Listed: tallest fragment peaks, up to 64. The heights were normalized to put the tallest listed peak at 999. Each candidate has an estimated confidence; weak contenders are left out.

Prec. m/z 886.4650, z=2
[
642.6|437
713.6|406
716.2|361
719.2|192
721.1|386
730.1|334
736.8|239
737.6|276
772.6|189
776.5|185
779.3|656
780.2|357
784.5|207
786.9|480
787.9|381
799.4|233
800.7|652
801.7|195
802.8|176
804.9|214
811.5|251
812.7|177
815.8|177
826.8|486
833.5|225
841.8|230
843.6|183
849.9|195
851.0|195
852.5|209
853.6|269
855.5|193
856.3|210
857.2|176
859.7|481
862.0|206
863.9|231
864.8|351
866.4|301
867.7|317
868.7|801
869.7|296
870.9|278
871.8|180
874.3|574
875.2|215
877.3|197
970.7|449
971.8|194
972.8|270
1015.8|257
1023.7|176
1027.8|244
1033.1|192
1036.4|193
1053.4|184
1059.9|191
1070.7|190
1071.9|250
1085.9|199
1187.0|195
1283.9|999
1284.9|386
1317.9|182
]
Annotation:
  713.6 y6
  800.7 y7 +S
  970.7 y9 +GL
  1187.0 y11 +SE
  1283.9 y12 +P
  642.6 y12(2+)
  716.2 y13(2+) +F
  859.7 b8
  972.8 b9 +L
  1059.9 b10 +S
  784.5 b7-H2O
  801.7 y7 isotope
  971.8 y9 isotope
  1284.9 y12 isotope
Candidates, best first: {"LLDFPSEGLSPEQLAR": 0.90}
PTMs: none
Monoisotopic mass: 1770.9152 Da
Mass error: +0.1 ppm
Matched intensity: 29%
Cleavages seen: 7 of 15
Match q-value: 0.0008
Measured neutral mass: 1770.915 Da
Residues the ladder does not order: L1-D3, S6-E7, P11-R16

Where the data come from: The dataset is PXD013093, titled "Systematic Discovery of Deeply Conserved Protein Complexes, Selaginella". The sample is from Selaginella moellendorffii. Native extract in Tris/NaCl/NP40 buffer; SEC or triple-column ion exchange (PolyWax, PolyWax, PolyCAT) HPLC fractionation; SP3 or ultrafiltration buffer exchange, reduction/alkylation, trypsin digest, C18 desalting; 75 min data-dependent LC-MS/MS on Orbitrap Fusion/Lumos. Sample details: run type: fraction series; material: green tissue; extract: native protein extract, size exclusion chromatography; fraction: SEC fraction 23. For digestion, trypsin was used. Instrument: Orbitrap Fusion Lumos. Fragment masses are of low resolution, good to about 0.5 m/z.